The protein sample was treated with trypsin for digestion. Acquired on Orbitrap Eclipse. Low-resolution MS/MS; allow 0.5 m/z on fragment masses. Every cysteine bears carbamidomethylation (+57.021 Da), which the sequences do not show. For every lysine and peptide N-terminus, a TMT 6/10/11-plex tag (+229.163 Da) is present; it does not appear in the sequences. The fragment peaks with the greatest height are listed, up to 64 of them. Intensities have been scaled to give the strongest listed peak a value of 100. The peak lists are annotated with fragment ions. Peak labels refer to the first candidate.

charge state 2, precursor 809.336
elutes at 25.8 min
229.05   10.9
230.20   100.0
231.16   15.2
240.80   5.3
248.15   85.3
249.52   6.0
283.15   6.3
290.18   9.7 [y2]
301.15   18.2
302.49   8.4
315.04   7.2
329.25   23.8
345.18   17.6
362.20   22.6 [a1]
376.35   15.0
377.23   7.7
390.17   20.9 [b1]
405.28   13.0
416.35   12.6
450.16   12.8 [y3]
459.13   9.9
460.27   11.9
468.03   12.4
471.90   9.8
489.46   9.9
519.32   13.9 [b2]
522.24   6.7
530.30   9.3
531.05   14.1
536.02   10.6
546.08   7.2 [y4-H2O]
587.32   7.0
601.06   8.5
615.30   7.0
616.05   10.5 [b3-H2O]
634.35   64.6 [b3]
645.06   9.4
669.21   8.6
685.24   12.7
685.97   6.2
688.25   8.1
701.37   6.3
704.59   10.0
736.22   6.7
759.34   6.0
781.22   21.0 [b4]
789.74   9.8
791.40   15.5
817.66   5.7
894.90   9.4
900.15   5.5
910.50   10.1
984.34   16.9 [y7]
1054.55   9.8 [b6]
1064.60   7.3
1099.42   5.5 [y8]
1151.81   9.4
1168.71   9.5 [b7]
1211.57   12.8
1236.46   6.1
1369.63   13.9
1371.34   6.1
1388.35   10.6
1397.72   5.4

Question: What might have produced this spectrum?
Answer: CEDFICNCDR
Reliability: 0.99

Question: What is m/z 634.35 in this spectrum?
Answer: m/z 634.35 is due to b3, that is, the first 3 residues (CED), charge 1+.